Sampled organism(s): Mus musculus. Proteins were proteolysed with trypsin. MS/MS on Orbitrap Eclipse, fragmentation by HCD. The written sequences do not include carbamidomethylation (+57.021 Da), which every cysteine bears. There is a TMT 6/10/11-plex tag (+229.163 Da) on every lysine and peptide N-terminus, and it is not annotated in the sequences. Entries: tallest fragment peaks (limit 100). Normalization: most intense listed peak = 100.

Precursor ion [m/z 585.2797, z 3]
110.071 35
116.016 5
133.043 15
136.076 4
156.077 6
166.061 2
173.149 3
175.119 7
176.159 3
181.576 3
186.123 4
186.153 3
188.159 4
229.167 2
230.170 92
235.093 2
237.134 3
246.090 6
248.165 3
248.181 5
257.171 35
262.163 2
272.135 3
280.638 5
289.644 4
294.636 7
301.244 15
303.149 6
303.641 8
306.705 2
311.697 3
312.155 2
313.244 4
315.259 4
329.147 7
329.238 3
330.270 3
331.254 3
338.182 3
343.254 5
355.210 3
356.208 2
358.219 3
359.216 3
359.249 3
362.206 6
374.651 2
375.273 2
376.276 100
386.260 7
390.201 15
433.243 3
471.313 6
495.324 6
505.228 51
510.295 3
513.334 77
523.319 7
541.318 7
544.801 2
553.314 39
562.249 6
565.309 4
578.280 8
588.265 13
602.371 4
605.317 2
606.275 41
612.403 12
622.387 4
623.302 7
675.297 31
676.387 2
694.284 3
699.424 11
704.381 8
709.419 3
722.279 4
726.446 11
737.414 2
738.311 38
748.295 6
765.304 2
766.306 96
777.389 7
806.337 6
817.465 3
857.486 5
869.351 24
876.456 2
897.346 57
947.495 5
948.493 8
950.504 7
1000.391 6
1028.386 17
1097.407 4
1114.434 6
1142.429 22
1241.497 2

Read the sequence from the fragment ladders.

The 3+ precursor at m/z 585.2797 corresponds to a neutral mass of 1752.817 Da.

We read the y series from the C-terminus, starting from water plus a proton (19.018):
y1 376.276: +357.258 = K(+229.16)
y2 513.334: +137.058 = H
y3 612.403: +99.069 = V
y4 726.446: +114.043 = N
y5 857.486: +131.040 = M
Last y -> MH+ (whole peptide): 896.34 = a gap of unknown composition

b series, N-terminal end first, starting from the mass of a proton (1.007):
b1 390.201: +389.194 = C(+57.02) with the terminal +229.16
b2 505.228: +115.027 = D
b3 606.275: +101.047 = T
b4 766.306: +160.031 = C(+57.02)
b5 897.346: +131.040 = M
b6 1028.386: +131.040 = M
b7 1142.429: +114.043 = N
b8 1241.497: +99.068 = V
Delta mass, final b ion to full peptide (MH+ minus water): 494.32 = tentatively H + K(+229.16), order unknown

Record: peptide CDTCMMNVHK, matched; mass 1752.819 Da, calculated.

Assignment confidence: 99%
Peaks accounted for: 110.071 is imm. H | 133.043 is imm. C(cam) | 230.170 is whole tag | 237.134 is internal VH | 246.090 is internal MN | 257.171 is y2²⁺ | 306.705 is y3²⁺ | 355.210 is y4-NH3²⁺ | 359.249 is y1-NH3 | 362.206 is a1 | 376.276 is y1 | 390.201 is b1 | 495.324 is y2-H2O | 505.228 is b2 | 513.334 is y2 | 578.280 is a3 | 588.265 is b3-H2O | 606.275 is b3 | 612.403 is y3 | 709.419 is y4-NH3 | 726.446 is y4 | 738.311 is a4 | 748.295 is b4-H2O | 766.306 is b4 | 857.486 is y5 | 869.351 is a5 | 897.346 is b5 | 1000.391 is a6 | 1028.386 is b6 | 1114.434 is a7 | 1142.429 is b7 | 1241.497 is b8